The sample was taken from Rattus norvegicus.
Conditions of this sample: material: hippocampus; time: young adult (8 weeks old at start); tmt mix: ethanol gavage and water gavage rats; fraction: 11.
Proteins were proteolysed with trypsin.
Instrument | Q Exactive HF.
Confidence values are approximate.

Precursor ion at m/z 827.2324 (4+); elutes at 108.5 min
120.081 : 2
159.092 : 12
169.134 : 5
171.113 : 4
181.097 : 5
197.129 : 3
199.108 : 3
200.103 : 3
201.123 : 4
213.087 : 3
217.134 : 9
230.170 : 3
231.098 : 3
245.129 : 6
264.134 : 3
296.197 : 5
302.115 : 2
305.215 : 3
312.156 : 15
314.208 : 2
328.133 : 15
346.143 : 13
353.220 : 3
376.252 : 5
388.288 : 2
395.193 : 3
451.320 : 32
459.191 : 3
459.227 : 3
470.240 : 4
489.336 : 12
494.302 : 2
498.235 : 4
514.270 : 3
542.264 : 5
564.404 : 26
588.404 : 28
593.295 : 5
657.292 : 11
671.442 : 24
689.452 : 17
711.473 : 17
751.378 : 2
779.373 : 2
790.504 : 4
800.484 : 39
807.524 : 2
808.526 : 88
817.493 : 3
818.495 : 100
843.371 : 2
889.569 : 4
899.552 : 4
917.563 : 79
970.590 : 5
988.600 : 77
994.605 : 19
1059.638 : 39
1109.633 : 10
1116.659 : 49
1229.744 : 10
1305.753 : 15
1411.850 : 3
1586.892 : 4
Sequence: [+304.2071]-ALVTEVAAGLLSLLPTM[+15.9949]PVDWPFLK[+304.2071] (very high)
Calculated mass: 3304.9006 Da
Error: -0.0 ppm
Explained intensity: 96%
Cleavages seen: 17 of 24
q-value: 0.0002
Species: Rattus norvegicus
Observed mass: 3304.900 Da
Assignments:
451.32  y1
564.40  y2
711.47  y3
808.53  y4
994.61  y5
1109.63  y6
1305.75  y8
376.25  b1
489.34  b2
588.40  b3
689.45  b4
818.50  b5
917.56  b6
988.60  b7
1059.64  b8
1116.66  b9
1229.74  b10
1586.89  y11-64
671.44  b4-18
800.48  b5-18
899.55  b6-18
970.59  b7-18
1411.85  b12-18
790.50  a5
889.57  a6
169.13  internal-PV-28
171.11  internal-VA
181.10  internal-PT-18
197.13  internal-PV
199.11  internal-PT
200.10  internal-AAG
201.12  internal-VT
213.09  internal-TE-18
217.13  internal-PF-28
231.10  internal-TE
245.13  internal-PF
296.20  internal-LVT-18
302.12  internal-DW
312.16  internal-PVD
314.21  internal-LVT
328.13  internal-PTM[+15.9949]-18
346.14  internal-PTM[+15.9949]
459.19  internal-M[+15.9949]PVD
459.23  internal-LPTM[+15.9949]
498.24  internal-PVDW
542.26  internal-PTM[+15.9949]PV
657.29  internal-PTM[+15.9949]PVD
120.08  imm F
159.09  imm W
305.22  cleaved tag